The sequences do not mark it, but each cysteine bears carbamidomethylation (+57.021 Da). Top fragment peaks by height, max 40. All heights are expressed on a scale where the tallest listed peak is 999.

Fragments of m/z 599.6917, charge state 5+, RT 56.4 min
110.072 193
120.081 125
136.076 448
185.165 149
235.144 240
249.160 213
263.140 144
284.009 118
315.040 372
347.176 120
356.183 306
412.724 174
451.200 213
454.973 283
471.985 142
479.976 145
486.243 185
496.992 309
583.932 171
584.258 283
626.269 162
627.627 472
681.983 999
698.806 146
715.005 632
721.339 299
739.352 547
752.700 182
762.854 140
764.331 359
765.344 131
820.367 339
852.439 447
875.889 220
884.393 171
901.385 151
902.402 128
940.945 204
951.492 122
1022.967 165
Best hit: GGTHWSLLVYLQDKNSFFHYDSHSR - confident, 99%
Chemical formula: C137H192N38O39
Matched intensity: 68%
Taxon: Homo sapiens
What each peak is: y16+++ at 681.983 | y17+++ at 715.005 | b7 at 739.352 | y15+++ at 627.627 | imm. Y at 136.076 | b8 at 852.439 | y6 at 764.331 | y13++ at 820.367 | b7-H2O at 721.339 | int VY-CO at 235.144 | y14-NH3++ at 875.889 | y7++ at 451.200 | y15++ at 940.945 | imm. H at 110.072 | y4 at 486.243 | y18+++ at 752.700 | y14++ at 884.393 | b6 at 626.269 | y7 at 901.385 | y11++ at 698.806 | int VY at 263.140 | y12++ at 762.854 | imm. F at 120.081

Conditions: organism=Homo sapiens. Fragmentation | HCD.